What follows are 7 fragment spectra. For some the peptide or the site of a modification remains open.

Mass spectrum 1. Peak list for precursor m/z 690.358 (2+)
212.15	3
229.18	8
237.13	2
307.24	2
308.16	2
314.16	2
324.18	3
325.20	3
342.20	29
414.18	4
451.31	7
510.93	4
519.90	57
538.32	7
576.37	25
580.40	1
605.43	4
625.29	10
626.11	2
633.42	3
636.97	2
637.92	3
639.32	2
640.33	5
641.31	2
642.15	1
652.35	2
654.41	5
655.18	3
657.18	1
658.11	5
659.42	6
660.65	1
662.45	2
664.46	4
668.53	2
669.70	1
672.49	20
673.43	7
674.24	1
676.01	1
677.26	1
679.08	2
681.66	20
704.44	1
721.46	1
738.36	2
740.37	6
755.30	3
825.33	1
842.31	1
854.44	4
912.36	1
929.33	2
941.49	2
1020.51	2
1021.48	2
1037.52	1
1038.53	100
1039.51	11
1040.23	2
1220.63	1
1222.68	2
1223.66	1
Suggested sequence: NNLPSNDSSK(tmtpro)
Match probability: 99%
Observed mass: 1378.701 Da
Peak identities: 451.31 is y1; 538.32 is y2; 625.29 is y3; 740.37 is y4; 854.44 is y5; 941.49 is y6; 1038.53 is y7; 519.90 is y7^2; 576.37 is y8^2; 633.42 is y9^2; 229.18 is b2; 342.20 is b3; 640.33 is b6; 755.30 is b7; 842.31 is b8; 1021.48 is y7-NH3; 212.15 is b2-NH3; 324.18 is b3-H2O; 325.20 is b3-NH3; 681.66 is parent-H2O^2; 626.11 is y3 13C; 641.31 is b6 13C; 1039.51 is y7 13C

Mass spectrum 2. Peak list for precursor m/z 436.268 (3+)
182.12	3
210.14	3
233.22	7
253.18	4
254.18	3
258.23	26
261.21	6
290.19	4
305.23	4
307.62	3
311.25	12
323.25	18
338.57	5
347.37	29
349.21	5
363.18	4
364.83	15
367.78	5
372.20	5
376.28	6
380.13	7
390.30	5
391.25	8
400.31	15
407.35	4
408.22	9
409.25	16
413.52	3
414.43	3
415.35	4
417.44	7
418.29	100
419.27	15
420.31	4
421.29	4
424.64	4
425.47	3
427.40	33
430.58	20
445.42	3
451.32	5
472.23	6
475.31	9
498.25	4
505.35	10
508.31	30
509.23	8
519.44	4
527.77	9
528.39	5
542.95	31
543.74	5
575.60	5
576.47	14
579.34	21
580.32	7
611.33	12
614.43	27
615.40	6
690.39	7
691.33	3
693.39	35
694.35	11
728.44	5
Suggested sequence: (tmtpro)-IPVNAVRPH
Match probability: 99%
Observed mass: 1305.782 Da
Peak identities: 253.18 is y2; 409.25 is y3; 508.31 is y4; 579.34 is y5; 290.19 is y5^2; 693.39 is y6; 347.37 is y6^2; 418.29 is b1; 258.23 is b2^2; 614.43 is b3; 728.44 is b4; 364.83 is b4^2; 400.31 is b5^2; 527.77 is b7^2; 576.47 is b8^2; 390.30 is a1; 391.25 is y3-H2O or b5-H2O^2; 430.58 is parent-H2O^3; 419.27 is b1 13C; 509.23 is y4 13C; 580.32 is y5 13C; 615.40 is b3 13C; 694.35 is y6 13C

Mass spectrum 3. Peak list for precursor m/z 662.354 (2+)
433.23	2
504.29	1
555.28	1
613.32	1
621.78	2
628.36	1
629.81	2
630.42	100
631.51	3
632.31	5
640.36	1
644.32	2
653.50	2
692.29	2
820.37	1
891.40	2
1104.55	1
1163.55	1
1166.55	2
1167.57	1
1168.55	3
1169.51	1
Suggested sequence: (tmtpro)-QAQPTTM(ox)AR
Match probability: 75%
Observed mass: 1322.693 Da
Peak identities: 692.29 is y6; 433.23 is b1; 504.29 is b2; 632.31 is b3; 653.50 is parent-H2O^2

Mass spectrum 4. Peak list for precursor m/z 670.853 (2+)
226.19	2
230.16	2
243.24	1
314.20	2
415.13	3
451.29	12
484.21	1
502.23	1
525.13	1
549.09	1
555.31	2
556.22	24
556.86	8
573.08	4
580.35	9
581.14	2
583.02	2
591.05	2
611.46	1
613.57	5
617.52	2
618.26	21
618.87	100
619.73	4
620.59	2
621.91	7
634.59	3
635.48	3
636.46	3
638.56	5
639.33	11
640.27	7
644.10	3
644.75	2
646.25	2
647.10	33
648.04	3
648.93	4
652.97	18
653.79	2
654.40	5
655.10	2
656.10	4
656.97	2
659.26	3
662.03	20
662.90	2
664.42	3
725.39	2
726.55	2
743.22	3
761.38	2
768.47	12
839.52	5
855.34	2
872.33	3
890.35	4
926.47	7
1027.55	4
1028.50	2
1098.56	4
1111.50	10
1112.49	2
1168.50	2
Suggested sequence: NQATSATSEK(tmtpro)
Match probability: 99%
Observed mass: 1339.691 Da
Peak identities: 451.29 is y1; 580.35 is y2; 768.47 is y4; 839.52 is y5; 926.47 is y6; 1027.55 is y7; 1098.56 is y8; 314.20 is b3; 415.13 is b4; 502.23 is b5; 890.35 is b9; 484.21 is b5-H2O; 555.31 is b6-H2O; 556.22 is b6-NH3; 743.22 is b8-H2O; 872.33 is b9-H2O; 646.25 is a7; 662.03 is parent-H2O^2; 1028.50 is y7 13C

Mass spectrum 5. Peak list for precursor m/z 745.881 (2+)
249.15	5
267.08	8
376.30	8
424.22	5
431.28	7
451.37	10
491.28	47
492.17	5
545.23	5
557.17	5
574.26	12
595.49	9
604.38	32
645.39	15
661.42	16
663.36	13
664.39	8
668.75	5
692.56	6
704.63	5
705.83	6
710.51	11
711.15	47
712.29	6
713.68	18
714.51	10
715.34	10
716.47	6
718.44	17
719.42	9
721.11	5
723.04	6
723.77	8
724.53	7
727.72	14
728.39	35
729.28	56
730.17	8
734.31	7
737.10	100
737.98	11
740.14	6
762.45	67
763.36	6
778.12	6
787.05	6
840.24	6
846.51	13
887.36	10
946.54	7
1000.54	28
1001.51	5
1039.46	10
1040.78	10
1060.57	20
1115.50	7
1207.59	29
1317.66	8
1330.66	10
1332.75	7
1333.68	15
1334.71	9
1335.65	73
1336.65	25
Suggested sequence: (tmtpro)-ADIGTPSNFQH
Match probability: 99%
Observed mass: 1489.747 Da
Peak identities: 431.28 is y3; 545.23 is y4; 729.28 is y6; 887.36 is y8; 1000.54 is y9; 1115.50 is y10; 376.30 is b1; 491.28 is b2; 604.38 is b3; 661.42 is b4; 762.45 is b5; 946.54 is b7; 1060.57 is b8; 1207.59 is b9; 1335.65 is b10; 267.08 is y2-NH3; 1317.66 is b10-H2O; 737.10 is parent-H2O^2; 492.17 is b2 13C; 730.17 is y6 13C; 763.36 is b5 13C; 1001.51 is y9 13C; 1336.65 is b10 13C

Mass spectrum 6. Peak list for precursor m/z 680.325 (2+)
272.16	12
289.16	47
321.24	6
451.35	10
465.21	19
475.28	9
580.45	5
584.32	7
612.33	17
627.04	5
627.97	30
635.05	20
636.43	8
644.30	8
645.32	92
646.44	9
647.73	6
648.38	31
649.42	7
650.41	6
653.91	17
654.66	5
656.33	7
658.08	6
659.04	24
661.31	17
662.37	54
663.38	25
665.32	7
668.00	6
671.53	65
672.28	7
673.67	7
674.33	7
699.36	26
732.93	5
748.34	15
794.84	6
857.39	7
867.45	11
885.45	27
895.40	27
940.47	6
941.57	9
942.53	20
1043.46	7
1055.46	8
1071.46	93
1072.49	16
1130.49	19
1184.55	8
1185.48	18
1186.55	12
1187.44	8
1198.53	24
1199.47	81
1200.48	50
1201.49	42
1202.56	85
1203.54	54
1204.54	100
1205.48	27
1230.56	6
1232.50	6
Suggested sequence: (tmtpro)-C(cam)FSWGENR
Match probability: 99%
Observed mass: 1358.635 Da
Peak identities: 289.16 is y2; 475.28 is y4; 661.31 is y5; 748.34 is y6; 895.40 is y7; 465.21 is b1; 612.33 is b2; 699.36 is b3; 885.45 is b4; 942.53 is b5; 1071.46 is b6; 1185.48 is b7; 272.16 is y2-NH3; 644.30 is y5-NH3; 867.45 is b4-H2O; 584.32 is a2; 857.39 is a4; 1043.46 is a6; 671.53 is parent-H2O^2; 1072.49 is b6 13C; 1186.55 is b7 13C

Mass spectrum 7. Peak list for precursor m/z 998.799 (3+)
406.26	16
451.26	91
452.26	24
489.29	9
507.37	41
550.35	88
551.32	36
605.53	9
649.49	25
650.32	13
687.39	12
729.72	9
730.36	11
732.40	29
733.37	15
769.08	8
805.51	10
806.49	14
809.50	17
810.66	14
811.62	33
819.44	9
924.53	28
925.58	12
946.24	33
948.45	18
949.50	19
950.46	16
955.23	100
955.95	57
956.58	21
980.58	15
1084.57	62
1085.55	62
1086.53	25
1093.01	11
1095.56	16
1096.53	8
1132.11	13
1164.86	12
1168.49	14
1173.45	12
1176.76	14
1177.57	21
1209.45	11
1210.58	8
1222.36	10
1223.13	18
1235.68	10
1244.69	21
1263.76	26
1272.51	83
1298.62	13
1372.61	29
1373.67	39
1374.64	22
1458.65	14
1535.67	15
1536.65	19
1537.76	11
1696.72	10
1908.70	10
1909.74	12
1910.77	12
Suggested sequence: (tmtpro)-TTPQSEM(ox)GGYYC(cam)N(deam)VC(cam)DC(cam)VVK(tmtpro) picked at isotope +1
Match probability: 80%
Observed mass: 2993.375 Da (M+1 peak)
Peak identities: 451.26 is y1; 550.35 is y2; 649.49 is y3; 809.50 is y4; 924.53 is y5; 1084.57 is y6; 1298.62 is y8; 1458.65 is y9; 811.62 is y10^2; 406.26 is b1; 507.37 is b2; 732.40 is b4; 819.44 is b5; 948.45 is b6; 1095.56 is b7; 1209.45 is b9; 1372.61 is b10; 1535.67 is b11; 955.23 is b14^2; 1093.01 is b16^2; 1173.45 is b17^2; 1222.36 is b18^2; 1272.51 is b19^2; 489.29 is b2-H2O; 452.26 is y1 13C; 551.32 is y2 13C; 650.32 is y3 13C; 733.37 is b4 13C; 925.58 is y5 13C; 1096.53 is b7 13C; 1210.58 is b9 13C

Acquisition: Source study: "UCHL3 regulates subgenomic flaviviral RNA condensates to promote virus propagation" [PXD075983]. Sampled organism(s): Homo sapiens. The study asks which host proteins associate with Zika virus subgenomic flaviviral RNA (sfRNA) during infection. HEK293 cells expressing a BoxB-tagged sfRNA or a control RNA motif together with the BASU biotin ligase were infected with Zika virus or mock-infected, and biotinylated proteins were captured on streptavidin and quantified by isobaric-labelled LC-MS/MS. Biotin-labelled proteins captured on streptavidin magnetic beads, eluted by boiling, digested, TMT labelled, peptides fractionated; LC-MS/MS on Q Exactive Orbitrap. Conditions of this sample: strain: HEK293; material: streptavidin pulldown of cell lysate; extract: biotinylated proteins (BASU proximity labelling, streptavidin enrichment); mixed conditions: ZIKV sfRNA-BoxB or control RNA motif, Zika virus or mock infection. Proteins were subjected to digestion with trypsin. Spectra were recorded on Q Exactive HF using CID fragmentation. Fragment masses are of low resolution, good to about 0.5 m/z.